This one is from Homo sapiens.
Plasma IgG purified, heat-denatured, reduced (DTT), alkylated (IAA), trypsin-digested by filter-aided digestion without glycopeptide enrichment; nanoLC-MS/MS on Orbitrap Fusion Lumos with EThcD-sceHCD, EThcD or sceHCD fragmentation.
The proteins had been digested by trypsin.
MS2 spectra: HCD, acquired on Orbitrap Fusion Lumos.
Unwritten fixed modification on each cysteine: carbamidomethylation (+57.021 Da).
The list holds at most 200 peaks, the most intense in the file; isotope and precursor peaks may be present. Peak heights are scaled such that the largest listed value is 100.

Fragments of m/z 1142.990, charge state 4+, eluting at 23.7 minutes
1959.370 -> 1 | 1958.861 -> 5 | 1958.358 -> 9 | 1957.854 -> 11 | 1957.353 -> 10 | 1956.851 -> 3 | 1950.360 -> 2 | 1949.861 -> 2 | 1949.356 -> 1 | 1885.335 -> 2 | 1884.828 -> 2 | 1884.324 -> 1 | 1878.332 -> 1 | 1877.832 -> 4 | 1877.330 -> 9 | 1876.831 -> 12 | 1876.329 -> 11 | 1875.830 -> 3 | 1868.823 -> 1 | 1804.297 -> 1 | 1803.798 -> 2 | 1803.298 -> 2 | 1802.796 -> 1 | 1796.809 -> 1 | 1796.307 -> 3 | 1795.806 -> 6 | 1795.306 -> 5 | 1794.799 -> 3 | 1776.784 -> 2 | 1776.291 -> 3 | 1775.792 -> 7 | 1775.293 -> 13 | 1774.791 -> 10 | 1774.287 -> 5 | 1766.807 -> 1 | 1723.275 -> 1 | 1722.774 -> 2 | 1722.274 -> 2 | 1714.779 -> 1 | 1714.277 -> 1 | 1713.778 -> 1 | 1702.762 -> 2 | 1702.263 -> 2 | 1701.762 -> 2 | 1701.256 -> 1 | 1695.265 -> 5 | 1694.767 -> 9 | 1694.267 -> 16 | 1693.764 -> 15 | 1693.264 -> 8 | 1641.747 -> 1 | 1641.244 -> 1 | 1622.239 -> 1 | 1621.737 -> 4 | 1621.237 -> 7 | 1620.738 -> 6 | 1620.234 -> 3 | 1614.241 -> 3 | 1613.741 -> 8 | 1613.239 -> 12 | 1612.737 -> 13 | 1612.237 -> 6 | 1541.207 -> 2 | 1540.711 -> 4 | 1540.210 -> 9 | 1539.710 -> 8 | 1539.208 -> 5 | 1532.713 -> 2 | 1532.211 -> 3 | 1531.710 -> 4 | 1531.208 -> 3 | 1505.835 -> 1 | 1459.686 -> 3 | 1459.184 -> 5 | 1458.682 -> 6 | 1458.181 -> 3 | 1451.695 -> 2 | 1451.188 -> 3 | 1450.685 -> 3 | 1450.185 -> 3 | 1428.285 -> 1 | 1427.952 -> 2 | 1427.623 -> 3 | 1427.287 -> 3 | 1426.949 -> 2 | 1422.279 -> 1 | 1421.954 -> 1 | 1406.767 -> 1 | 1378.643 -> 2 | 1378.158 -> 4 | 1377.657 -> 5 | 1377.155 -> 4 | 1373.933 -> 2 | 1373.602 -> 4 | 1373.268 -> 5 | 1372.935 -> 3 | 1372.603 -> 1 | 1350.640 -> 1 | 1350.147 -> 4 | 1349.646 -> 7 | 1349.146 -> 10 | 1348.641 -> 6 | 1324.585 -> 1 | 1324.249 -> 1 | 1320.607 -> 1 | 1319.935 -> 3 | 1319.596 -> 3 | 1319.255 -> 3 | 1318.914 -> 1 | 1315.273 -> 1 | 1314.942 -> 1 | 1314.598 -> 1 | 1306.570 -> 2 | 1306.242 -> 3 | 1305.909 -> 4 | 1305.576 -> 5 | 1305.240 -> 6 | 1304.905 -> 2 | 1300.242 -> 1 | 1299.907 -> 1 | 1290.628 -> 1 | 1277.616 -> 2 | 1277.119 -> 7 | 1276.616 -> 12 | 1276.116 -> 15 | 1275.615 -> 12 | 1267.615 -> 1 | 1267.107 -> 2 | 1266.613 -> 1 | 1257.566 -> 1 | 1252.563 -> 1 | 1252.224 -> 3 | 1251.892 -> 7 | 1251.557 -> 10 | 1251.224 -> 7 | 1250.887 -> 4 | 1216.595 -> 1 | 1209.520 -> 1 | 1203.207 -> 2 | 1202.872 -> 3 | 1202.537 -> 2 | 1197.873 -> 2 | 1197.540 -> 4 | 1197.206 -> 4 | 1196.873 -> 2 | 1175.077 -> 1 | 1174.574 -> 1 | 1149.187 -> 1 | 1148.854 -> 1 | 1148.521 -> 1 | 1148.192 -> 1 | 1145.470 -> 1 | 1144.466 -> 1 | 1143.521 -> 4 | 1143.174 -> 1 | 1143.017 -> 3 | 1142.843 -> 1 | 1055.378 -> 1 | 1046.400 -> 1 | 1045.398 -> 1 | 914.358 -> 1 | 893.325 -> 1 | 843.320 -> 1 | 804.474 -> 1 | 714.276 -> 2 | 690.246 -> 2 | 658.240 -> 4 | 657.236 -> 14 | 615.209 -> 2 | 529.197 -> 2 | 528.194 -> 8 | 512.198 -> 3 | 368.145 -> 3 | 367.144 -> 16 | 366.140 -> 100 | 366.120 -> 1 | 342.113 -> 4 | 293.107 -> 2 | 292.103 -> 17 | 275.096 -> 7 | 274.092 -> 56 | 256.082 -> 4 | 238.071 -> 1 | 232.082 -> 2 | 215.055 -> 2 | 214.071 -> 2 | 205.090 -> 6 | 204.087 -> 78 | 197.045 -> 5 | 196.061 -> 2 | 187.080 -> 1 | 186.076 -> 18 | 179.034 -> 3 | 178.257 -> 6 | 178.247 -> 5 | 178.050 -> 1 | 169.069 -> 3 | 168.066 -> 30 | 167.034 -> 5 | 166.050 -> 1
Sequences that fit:
#1 LAGKPTHVN[+2221.7878]VSVVMAEVDGTCY (high, 90%)
Elemental formula: C186H302N32O95S2 | Calculated monoisotopic mass: 4567.9226 Da | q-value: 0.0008 | Protein: Isoform 1 of Immunoglobulin heavy constant alpha 1 (IGHA1, P01876-1) | Residues: 332-353 | Taxon: Homo sapiens | Observed mass: 4567.931 Da | Order taken from the database: L1-V8, N9-V13, D18-T20, C21-Y22
Annotation: y2 (342.113); y5 (615.209); y6 (714.276); y7 (843.320); y8 (914.358); y9 (1045.398); b8 (804.474); HexNAc-2H2O oxonium (168.066); HexNAc-H2O oxonium (186.076); HexNAc oxonium (204.087); NeuAc-H2O oxonium (274.092); NeuAc oxonium (292.103); HexHexNAc oxonium (366.140); HexHexNAcFuc oxonium (512.198); Hex2HexNAc oxonium (528.194); HexHexNAcNeuAc oxonium (657.236); Y1^2+ (1275.615); Y1+Fuc^2+ (1348.641); Y2^2+ (1377.155); Y2+Fuc^2+ (1450.185); Y3^2+ (1458.181); Y4^2+ (1539.208); Y5^2+ (1620.234); HexNAc-2H2O oxonium isotope (169.069); HexNAc-H2O oxonium isotope (187.080); HexNAc oxonium isotope (205.090); NeuAc-H2O oxonium isotope (275.096); NeuAc oxonium isotope (293.107); HexHexNAc oxonium isotope (367.144); HexHexNAc oxonium 2nd isotope (368.145); Hex2HexNAc oxonium isotope (529.197); HexHexNAcNeuAc oxonium isotope (658.240); y9 isotope (1046.400); Y1^2+ isotope (1276.116); Y1^2+ 2nd isotope (1276.616); Y1^2+ 3rd isotope (1277.119); Y1+Fuc^2+ isotope (1349.146); Y1+Fuc^2+ 2nd isotope (1349.646); Y1+Fuc^2+ 3rd isotope (1350.147); Y2^2+ isotope (1377.657); Y2^2+ 2nd isotope (1378.158); Y2+Fuc^2+ isotope (1450.685); Y2+Fuc^2+ 2nd isotope (1451.188); Y2+Fuc^2+ 3rd isotope (1451.695); Y3^2+ isotope (1458.682); Y3^2+ 2nd isotope (1459.184); Y3^2+ 3rd isotope (1459.686); Y4^2+ isotope (1539.710); Y4^2+ 2nd isotope (1540.210); Y4^2+ 3rd isotope (1540.711); Y5^2+ isotope (1620.738); Y5^2+ 2nd isotope (1621.237); Y5^2+ 3rd isotope (1621.737)